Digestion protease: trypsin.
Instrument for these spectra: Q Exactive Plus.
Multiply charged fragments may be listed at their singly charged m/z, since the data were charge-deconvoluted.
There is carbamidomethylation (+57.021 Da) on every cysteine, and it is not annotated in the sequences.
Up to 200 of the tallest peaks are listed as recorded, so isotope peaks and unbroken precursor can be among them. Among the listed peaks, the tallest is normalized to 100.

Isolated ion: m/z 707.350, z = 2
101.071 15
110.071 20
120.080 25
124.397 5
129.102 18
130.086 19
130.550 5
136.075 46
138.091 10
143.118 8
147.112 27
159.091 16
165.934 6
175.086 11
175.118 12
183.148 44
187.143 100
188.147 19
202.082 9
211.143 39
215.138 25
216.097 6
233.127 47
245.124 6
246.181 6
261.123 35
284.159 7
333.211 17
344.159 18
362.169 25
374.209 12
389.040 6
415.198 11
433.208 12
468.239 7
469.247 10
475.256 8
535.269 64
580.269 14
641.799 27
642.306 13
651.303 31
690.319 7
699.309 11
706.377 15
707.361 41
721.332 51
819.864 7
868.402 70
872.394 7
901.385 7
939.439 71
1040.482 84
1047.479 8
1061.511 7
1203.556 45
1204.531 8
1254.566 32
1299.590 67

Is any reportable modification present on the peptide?
Yes, report deamidation on N8.

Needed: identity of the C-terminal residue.
Lysine, symbol K.

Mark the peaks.
y1+ (147.112), y2+ (246.181), y3+ (333.211), y5+ (535.269), y7+ (721.332), y8+ (868.402), y9+ (939.439), y10+ (1040.482), y11+ (1203.556), b2+ (211.143), b3+ (374.209), b4+ (475.256), y1-H2O+ (129.102), y1-NH3+ (130.086), y12-H2O++ (641.799), a2+ (183.148), internal PY-CO (233.127), internal PY (261.123), internal PYT-H2O (344.159), internal PYT (362.169), internal PYTA (433.208), F immonium (120.080), Y immonium (136.075), y12-H2O++ 13C (642.306)

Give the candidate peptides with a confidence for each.
LPYTAFAN[+0.9840]SDSVK
Confidence in the match: 98%

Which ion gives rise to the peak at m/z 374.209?
The peak at m/z 374.209 is assigned to b3+, which represents the first 3 residues (LPY), charge 1+.